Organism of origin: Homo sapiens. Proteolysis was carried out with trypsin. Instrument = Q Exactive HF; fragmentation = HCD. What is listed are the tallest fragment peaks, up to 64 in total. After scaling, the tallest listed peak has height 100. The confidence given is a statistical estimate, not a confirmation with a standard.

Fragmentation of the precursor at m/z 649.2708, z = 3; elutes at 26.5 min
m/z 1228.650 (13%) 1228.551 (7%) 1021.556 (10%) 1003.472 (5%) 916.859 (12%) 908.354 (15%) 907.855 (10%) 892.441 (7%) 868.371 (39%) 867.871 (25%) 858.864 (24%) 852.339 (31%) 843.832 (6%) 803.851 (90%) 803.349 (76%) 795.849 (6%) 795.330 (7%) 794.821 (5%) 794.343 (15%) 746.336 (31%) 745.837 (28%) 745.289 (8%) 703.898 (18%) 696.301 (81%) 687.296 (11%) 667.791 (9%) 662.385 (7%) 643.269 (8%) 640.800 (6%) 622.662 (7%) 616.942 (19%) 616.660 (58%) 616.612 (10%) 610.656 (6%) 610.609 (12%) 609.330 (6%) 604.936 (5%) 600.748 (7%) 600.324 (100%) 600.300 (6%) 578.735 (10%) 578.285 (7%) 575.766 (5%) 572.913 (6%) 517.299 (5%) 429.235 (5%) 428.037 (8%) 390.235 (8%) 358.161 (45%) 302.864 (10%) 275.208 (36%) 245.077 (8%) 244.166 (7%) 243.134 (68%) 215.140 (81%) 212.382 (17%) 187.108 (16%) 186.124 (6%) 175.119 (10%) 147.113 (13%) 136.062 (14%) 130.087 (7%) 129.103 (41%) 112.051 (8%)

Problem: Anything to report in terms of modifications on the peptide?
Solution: Modified: yes (phosphorylation on S6).

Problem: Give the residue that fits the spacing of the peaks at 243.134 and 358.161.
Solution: Peak-to-peak difference 115.027; matches aspartate (D), residue mass 115.027.

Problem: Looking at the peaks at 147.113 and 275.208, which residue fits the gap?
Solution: The distance between the peaks is 128.095, which fits the residue mass of lysine (K), 128.095.

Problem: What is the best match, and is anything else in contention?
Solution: IEDVGS(+79.97)DEEDDSGKDKK
Assignment confidence: 99%
Also possible: none close

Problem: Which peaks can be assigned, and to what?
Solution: 129.103 = y(1)-H2O; 130.087 = y(1)-NH3; 147.113 = y(1); 186.124 = int(GK); 187.108 = y(3)-NH3++; 215.140 = a(2); 243.134 = b(2); 245.077 = int(ED); 275.208 = y(2); 358.161 = b(3); 390.235 = y(3); 575.766 = y(10)++; 616.612 = precursor-H3PO4+++; 616.942 = precursor-H3PO4+++ iso1; 643.269 = precursor-H2O+++; 662.385 = y(6); 667.791 = y(12)-H3PO4++; 696.301 = y(13)-H3PO4++; 745.289 = y(13)++; 745.837 = y(14)-H3PO4++; 746.336 = y(14)-H3PO4++ iso1; 794.821 = y(14)++; 795.330 = y(14)++ iso1; 803.349 = y(15)-H3PO4++; 803.851 = y(15)-H3PO4++ iso1; 843.832 = y(15)-NH3++; 852.339 = y(15)++; 867.871 = y(16)-H3PO4++; 868.371 = y(16)-H3PO4++ iso1; 892.441 = y(8); 907.855 = y(16)-H2O++; 908.354 = y(16)-NH3++; 916.859 = y(16)++; 1003.472 = y(9)-H2O